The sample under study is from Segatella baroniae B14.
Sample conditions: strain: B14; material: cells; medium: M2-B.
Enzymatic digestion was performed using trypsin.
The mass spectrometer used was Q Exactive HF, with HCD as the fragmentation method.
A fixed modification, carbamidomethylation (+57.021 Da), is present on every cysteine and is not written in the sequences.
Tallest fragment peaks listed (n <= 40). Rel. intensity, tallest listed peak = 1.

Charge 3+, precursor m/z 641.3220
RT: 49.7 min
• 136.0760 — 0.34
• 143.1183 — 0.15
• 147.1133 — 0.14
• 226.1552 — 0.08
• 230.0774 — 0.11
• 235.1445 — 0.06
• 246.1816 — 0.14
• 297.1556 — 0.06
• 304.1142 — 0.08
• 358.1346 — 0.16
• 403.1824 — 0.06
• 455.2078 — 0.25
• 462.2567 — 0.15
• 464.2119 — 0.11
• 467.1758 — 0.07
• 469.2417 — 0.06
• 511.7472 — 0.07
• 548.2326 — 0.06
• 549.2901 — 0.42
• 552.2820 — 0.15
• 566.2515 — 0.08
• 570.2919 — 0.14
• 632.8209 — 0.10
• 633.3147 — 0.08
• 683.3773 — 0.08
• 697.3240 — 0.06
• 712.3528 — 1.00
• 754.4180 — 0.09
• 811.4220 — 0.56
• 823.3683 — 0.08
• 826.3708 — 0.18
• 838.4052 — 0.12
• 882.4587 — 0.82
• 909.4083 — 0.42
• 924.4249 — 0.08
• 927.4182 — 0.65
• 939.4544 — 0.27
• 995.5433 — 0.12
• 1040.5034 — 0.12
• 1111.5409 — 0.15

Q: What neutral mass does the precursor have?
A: Neutral mass = 3 × (m/z − 1.00728) = 1920.944 Da.

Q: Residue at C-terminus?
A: Lysine [K].

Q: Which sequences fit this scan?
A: AGNDPKNETIAVYSSEVK - secure

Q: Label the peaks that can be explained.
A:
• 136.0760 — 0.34 Imm-Y
• 143.1183 — 0.15 ?
• 147.1133 — 0.14 y1
• 226.1552 — 0.08 int(PK)
• 230.0774 — 0.11 int(ND)
• 235.1445 — 0.06 ?
• 246.1816 — 0.14 y2
• 297.1556 — 0.06 ?
• 304.1142 — 0.08 int(SSE)
• 358.1346 — 0.16 b4
• 403.1824 — 0.06 int(SSEV)
• 455.2078 — 0.25 b9-H2O++
• 462.2567 — 0.15 y4
• 464.2119 — 0.11 b9++
• 467.1758 — 0.07 int(YSSE)
• 469.2417 — 0.06 int(PKNE)
• 511.7472 — 0.07 b10-H2O++
• 548.2326 — 0.06 ?
• 549.2901 — 0.42 y5
• 552.2820 — 0.15 ?
• 566.2515 — 0.08 ?
• 570.2919 — 0.14 int(PKNET)
• 632.8209 — 0.10 ?
• 633.3147 — 0.08 ?
• 683.3773 — 0.08 int(PKNETI)
• 697.3240 — 0.06 b7
• 712.3528 — 1.00 y6
• 754.4180 — 0.09 ?
• 811.4220 — 0.56 y7
• 823.3683 — 0.08 ?
• 826.3708 — 0.18 b8
• 838.4052 — 0.12 ?
• 882.4587 — 0.82 y8
• 909.4083 — 0.42 b9-H2O
• 924.4249 — 0.08 ?
• 927.4182 — 0.65 b9
• 939.4544 — 0.27 ?
• 995.5433 — 0.12 y9
• 1040.5034 — 0.12 b10
• 1111.5409 — 0.15 b11